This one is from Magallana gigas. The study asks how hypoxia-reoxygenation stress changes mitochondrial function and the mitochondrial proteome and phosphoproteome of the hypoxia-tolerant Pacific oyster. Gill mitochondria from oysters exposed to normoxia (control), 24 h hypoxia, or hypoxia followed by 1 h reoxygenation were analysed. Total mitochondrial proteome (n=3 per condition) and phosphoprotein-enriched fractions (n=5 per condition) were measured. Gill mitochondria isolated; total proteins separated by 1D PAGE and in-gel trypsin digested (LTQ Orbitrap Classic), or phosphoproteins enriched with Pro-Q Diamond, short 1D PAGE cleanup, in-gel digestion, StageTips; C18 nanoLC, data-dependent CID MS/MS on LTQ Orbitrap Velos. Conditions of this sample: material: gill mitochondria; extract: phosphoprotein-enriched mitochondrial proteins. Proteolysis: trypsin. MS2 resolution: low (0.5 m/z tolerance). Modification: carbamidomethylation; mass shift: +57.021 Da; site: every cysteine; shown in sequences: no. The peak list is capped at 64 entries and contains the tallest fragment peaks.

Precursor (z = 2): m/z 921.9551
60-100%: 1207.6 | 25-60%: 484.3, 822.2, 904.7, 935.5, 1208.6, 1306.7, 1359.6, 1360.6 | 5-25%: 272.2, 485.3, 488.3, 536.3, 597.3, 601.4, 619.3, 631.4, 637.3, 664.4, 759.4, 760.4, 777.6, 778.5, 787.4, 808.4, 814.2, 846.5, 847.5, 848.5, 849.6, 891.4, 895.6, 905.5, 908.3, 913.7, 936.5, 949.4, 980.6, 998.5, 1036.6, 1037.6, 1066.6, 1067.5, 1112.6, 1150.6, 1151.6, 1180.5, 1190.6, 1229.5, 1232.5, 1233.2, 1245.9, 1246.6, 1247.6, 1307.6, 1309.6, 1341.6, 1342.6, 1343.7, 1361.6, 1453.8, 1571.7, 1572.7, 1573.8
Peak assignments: y2 +PR = 272.2; y4 +PD = 484.3; y5 +I = 597.3; y8 +PQL = 935.5; y9 +M = 1066.6; y11 +NE = 1309.6; b8 = 908.3; b11 +PQL = 1246.6; b12 +I = 1359.6; b14 +PD = 1571.7; b6-NH3 = 631.4; b7-H2O = 759.4; b8-NH3 = 891.4; b11-NH3 = 1229.5; b12-H2O = 1341.6; b12-NH3 = 1342.6; y4 iso1 = 485.3; y8 iso1 = 936.5; b11 iso1 = 1247.6; b12-NH3 iso1 = 1343.7; b12 iso1 = 1360.6; b14 iso1 = 1572.7
Interpretation: GLSFENEMPQLIPDPR
ID confidence: good, 90%
Other candidates: none found
Modified residues: none; Calculated monoisotopic mass: 1841.8982 Da; Intensity explained: 39%; Order not fixed by the main ion series: G1-E5, N6-E7, P9-L11, P13-D14, P15-R16